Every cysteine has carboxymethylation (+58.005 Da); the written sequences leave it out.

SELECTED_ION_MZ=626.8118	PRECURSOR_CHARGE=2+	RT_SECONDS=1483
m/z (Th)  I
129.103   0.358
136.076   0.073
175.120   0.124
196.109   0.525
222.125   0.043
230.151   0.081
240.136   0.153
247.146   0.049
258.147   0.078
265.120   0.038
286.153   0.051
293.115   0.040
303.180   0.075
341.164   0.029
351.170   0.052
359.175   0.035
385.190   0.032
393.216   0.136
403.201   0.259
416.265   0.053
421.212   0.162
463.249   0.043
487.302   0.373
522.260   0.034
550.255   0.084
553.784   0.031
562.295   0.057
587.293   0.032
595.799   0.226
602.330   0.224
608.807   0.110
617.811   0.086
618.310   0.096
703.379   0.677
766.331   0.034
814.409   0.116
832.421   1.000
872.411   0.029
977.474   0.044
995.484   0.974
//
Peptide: [Formyl]-TKYETDAIQR, 85%
Explained intensity: 77%
Backbone bonds with an ion: 9 of 9
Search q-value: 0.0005
Observed mass: 1251.609 Da
Order not shown by the fragments: none
Assigned peaks: 832.421 (y7); 995.484 (y8); 703.379 (y6); 487.302 (y4); 403.201 (b3-H2O); 602.330 (y5); 421.212 (b3); 240.136 (b2-H2O); 393.216 (a3); 175.120 (y1); 814.409 (y7-H2O); 618.310 (precursor-H2O++ isotope); 617.811 (precursor-H2O++); 550.255 (b4); 230.151 (a2); 258.147 (b2); 303.180 (y2); 136.076 (Y immonium); 562.295 (y9++); 416.265 (y3); 286.153 (y2-NH3); 977.474 (y8-H2O); 293.115 (YE internal); 265.120 (YE-CO internal); 522.260 (a4); 766.331 (b6); 553.784 (y9-NH3++)

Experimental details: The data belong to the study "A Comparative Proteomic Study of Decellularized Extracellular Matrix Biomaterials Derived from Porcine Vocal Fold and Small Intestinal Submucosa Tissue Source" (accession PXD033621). Species sampled: Sus scrofa. Recorded for this sample: material: vocal fold; treatment: decellularized. The proteins were cleaved with trypsin. Tandem mass spectra were obtained on Orbitrap Fusion.